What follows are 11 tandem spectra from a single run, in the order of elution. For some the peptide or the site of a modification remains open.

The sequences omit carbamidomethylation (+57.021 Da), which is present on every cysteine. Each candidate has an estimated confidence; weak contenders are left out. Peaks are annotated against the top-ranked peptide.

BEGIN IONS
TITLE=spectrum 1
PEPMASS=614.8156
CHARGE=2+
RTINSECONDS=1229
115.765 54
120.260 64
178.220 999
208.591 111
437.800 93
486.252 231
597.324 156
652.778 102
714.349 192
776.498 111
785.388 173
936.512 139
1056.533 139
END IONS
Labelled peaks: 714.35 (y4) | 785.39 (y5) | 1056.53 (y8)
Leading candidate: TATAVAHCK[+114.0429]R, probability 0.90
Molecular formula: C49H85N19O16S | Cleavages seen: 3 of 9 | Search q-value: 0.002 | From protein: Small ribosomal subunit protein uS9 (RPS16, P62249) | Position in protein: 18-27

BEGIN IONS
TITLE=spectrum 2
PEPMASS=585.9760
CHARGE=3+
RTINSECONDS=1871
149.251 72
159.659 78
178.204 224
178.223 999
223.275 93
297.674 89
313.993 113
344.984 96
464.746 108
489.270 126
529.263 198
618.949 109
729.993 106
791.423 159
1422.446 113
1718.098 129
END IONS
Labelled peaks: 489.27 (y5) | 791.42 (b6) | 464.75 (b7++) | 529.26 (b8++)
Leading candidate: K[+114.0429]KGEPHHELPPGSTK, probability 0.65; KK[+114.0429]GEPHHELPPGSTK, probability 0.25
From protein: Cellular tumor antigen p53 (TP53, P04637) | Position in protein: 291-305

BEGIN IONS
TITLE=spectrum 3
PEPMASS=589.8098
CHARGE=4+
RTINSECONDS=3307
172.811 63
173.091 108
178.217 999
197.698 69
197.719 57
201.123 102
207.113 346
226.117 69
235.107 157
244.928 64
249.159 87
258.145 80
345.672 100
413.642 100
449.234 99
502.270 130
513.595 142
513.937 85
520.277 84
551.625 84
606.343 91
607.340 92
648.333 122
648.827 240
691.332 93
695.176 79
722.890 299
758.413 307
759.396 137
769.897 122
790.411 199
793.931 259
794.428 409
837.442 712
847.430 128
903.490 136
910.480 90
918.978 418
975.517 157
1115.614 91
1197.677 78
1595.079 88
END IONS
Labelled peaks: 1115.61 (y9) | 722.89 (y11++) | 758.41 (y12++) | 793.93 (y13++) | 837.44 (y14++) | 918.98 (y15++) | 975.52 (y16++) | 235.11 (b2) | 520.28 (b5) | 258.15 (y2-H2O) | 502.27 (b5-H2O) | 207.11 (a2) | 173.09 (int. AT) | 794.43 (y13++ M+1)
Leading candidate: YATALYSAASK[+114.0429]QNKLEQVEK, probability 0.80; YATALYSAASKQNK[+114.0429]LEQVEK, probability 0.10
From protein: ATP synthase peripheral stalk subunit OSCP, mitochondrial (ATP5PO, P48047) | Position in protein: 41-60

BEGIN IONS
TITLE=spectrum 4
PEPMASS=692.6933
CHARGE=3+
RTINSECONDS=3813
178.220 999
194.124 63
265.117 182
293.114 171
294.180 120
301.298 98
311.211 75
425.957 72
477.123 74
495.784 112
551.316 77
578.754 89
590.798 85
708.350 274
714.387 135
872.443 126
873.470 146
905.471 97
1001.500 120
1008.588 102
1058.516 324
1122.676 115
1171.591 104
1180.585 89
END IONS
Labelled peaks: 294.18 (y2) | 551.32 (y5) | 714.39 (y6) | 872.44 (y8) | 1001.50 (y9) | 1058.52 (y10) | 1171.59 (y11) | 293.11 (b2) | 905.47 (b6) | 265.12 (a2)
Leading candidate: YEKLEK[+114.0429]IGEGTYGTVFK, probability 0.65; YEK[+114.0429]LEKIGEGTYGTVFK, probability 0.35
From protein: Cyclin-dependent kinase 5 (CDK5, Q00535) | Position in protein: 4-20

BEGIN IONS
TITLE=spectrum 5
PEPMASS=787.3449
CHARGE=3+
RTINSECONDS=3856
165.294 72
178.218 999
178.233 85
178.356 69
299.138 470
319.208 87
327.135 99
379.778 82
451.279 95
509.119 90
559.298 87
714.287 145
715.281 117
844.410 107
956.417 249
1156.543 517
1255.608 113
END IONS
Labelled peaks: 714.29 (y5) | 956.42 (y6) | 1156.54 (y8) | 1255.61 (y9) | 327.14 (b2) | 299.14 (a2)
Leading candidate: YYTSASGDEMVSLK[+114.0429]DYCTR, probability 0.90
Molecular formula: C99H150N26O37S2 | Cleavages seen: 5 of 18 | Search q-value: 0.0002 | From protein: Heat shock protein HSP 90-alpha (HSP90AA1, P07900) | Position in protein: 465-483

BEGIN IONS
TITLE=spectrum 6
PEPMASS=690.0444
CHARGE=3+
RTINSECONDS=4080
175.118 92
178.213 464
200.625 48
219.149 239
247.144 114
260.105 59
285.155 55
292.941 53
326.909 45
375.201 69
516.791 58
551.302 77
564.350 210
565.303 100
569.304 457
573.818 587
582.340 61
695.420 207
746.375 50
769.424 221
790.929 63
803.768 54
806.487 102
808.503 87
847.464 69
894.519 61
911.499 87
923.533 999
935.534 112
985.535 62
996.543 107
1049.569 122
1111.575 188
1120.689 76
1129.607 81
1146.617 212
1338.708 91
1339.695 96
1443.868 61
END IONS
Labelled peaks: 569.30 (y5) | 285.16 (y5++) | 769.42 (y7) | 996.54 (y10) | 1111.58 (y11) | 1338.71 (y14) | 790.93 (y15++) | 847.46 (y16++) | 911.50 (y18++) | 247.14 (b2) | 375.20 (b4) | 1129.61 (b11) | 565.30 (b11++) | 551.30 (y5-H2O) | 219.15 (a2)
Leading candidate: VFGALK[+114.0429]GAVDGGLSIPHSTK, probability 0.90
Molecular formula: C92H150N26O28 | Cleavages seen: 9 of 19 | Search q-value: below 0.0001 | From protein: Large ribosomal subunit protein uL18 (RPL5, P46777) | Position in protein: 159-178

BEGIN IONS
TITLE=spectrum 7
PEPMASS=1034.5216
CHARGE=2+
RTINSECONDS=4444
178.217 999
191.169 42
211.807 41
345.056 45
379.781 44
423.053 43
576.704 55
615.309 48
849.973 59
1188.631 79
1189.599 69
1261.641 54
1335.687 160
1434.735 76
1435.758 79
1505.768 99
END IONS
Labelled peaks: 1188.63 (y10) | 1335.69 (y11) | 1434.74 (y12) | 1505.77 (y13)
Leading candidate: YDGQVAVFGSDLQEK[+114.0429]LGK, probability 0.50; YDGQVAVFGSDLQEKLGK[+114.0429], probability 0.10; anything else, probability 0.40

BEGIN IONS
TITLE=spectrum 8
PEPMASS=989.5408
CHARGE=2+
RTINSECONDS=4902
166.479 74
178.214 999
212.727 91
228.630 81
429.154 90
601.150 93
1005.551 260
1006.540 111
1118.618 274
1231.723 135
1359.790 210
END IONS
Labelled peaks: 1005.55 (y8) | 1118.62 (y9) | 1231.72 (y10) | 1359.79 (y11)
Leading candidate: YPASTVQILGAEK[+114.0429]ALFR, probability 0.90
Molecular formula: C90H144N24O26 | Cleavages seen: 4 of 16 | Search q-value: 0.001 | From protein: Nucleolar protein 56 (NOP56, O00567) | Position in protein: 321-337

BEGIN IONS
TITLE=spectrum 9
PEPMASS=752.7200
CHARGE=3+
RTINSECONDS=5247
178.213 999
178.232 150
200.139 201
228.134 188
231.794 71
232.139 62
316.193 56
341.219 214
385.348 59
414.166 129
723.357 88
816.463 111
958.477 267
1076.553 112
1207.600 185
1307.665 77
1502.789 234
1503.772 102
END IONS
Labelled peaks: 232.14 (y2) | 816.46 (y7) | 1076.55 (y9) | 1207.60 (y10) | 1502.79 (y13) | 958.48 (y17++) | 228.13 (b2) | 341.22 (b3) | 200.14 (a2) | 414.17 (int. PSND)
Leading candidate: NLLPSNDPVVMEMASK[+114.0429]AIGR, probability 0.90
Molecular formula: C95H162N28O31S2 | Cleavages seen: 7 of 19 | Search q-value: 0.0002 | From protein: Serine/threonine-protein kinase mTOR (MTOR, P42345) | Position in protein: 113-132

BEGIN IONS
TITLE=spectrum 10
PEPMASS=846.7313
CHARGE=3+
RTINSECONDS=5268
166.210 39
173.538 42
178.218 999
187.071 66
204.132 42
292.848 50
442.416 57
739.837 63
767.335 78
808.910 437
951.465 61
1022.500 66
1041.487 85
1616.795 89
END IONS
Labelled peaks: 204.13 (y2) | 767.34 (y6) | 951.47 (y8) | 1022.50 (y9) | 1616.80 (y14) | 808.91 (y14++) | 187.07 (b2)
Leading candidate: GEATVSFDDPPSAK[+114.0429]AAIDWFDGK, probability 0.90
Molecular formula: C113H164N28O39 | Cleavages seen: 6 of 22 | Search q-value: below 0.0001

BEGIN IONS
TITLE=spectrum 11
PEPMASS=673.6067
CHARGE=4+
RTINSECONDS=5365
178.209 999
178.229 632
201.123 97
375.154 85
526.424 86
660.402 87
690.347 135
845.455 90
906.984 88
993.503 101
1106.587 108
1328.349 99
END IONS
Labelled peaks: 660.40 (y5) | 993.50 (y8) | 1106.59 (y9) | 845.46 (y15++) | 690.35 (b6)
Leading candidate: KYAPTEAQLNAVDALIDSMSLAK[+114.0429]K, probability 0.55; anything else, probability 0.45

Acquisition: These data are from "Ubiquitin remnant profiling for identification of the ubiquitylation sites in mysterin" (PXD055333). Taxonomy: Homo sapiens. The study maps ubiquitylation sites in the ubiquitin ligase mysterin by ubiquitin remnant (K-ε-GG) profiling. HEK293T cells transiently expressed FLAG-tagged wild-type mysterin or its RING finger, RZ finger, ATPase, or combined mutants, or an empty mock control, each in duplicate. Experimental condition: strain: HEK293T; material: cells; genotype: mysterin RZ finger mutant (H4509A) overexpression; extract: K-ε-GG ubiquitin remnant peptide enrichment. The digesting enzyme was trypsin. Setup: Orbitrap Fusion Lumos, HCD.